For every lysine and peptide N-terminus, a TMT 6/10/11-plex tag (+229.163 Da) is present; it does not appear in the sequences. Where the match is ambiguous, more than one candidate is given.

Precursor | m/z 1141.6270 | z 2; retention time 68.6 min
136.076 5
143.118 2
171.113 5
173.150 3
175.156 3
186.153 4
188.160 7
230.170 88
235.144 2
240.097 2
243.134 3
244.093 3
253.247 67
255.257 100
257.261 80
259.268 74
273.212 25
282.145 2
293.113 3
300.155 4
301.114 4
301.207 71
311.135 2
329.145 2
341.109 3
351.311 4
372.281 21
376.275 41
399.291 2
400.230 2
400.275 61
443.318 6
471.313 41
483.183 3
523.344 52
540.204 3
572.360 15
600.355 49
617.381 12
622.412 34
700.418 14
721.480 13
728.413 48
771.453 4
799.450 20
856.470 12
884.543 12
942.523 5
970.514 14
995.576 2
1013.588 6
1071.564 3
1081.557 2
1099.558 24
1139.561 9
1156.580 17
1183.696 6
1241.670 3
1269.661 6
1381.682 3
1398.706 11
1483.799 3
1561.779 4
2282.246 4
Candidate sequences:
1. AVAEQAGNEGLEYVVFK | 0.99
Modifications: only the fixed ones | Calculated monoisotopic mass: 2281.2360 Da | Matched intensity: 68% | Bond coverage: 16 of 16 | Source protein: Cupin type-1 domain-containing protein (KIW84_032049, A0A9D4XTC5) | Residues: 487-503 | Organism: Pisum sativum | Peptide ends: one end was not made by the enzyme
Ions assigned:
136.076 5 Y immonium
143.118 2 int VA-CO
171.113 5 int VA
173.150 3 n/a
175.156 3 n/a
186.153 4 n/a
188.160 7 n/a
230.170 88 cleaved tag
235.144 2 n/a
240.097 2 n/a
243.134 3 int LE
244.093 3 int NE
253.247 67 n/a
255.257 100 n/a
257.261 80 n/a
259.268 74 n/a
273.212 25 a1
282.145 2 int VAE-H2O
293.113 3 int EY
300.155 4 int VAE
301.114 4 int GNE
301.207 71 b1
311.135 2 int AEQ-H2O
329.145 2 int AEQ
341.109 3 n/a
351.311 4 n/a
372.281 21 a2
376.275 41 y1
399.291 2 n/a
400.230 2 n/a
400.275 61 b2
443.318 6 a3
471.313 41 b3
483.183 3 n/a
523.344 52 y2
540.204 3 n/a
572.360 15 a4
600.355 49 b4
617.381 12 n/a
622.412 34 y3
700.418 14 a5
721.480 13 y4
728.413 48 b5
771.453 4 a6
799.450 20 b6
856.470 12 b7
884.543 12 y5
942.523 5 a8
970.514 14 b8
995.576 2 y6-H2O
1013.588 6 y6
1071.564 3 a9
1081.557 2 b9-H2O
1099.558 24 b9
1139.561 9 b10-NH3
1156.580 17 b10
1183.696 6 y8
1241.670 3 a11
1269.661 6 b11
1381.682 3 b12-NH3
1398.706 11 b12
1483.799 3 y11
1561.779 4 b13
2282.246 4 parent

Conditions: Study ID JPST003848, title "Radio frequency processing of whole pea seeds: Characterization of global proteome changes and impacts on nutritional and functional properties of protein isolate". Biological source: Lathyrus oleraceus subsp. oleraceus. Protein isolate from pea seeds, TMT labelling, fractionation into 8 fractions per plex, LC-MS/MS on Q Exactive. Sample conditions: material: seed protein isolate. The proteins underwent trypsin digestion. Note that the instrument was Q Exactive.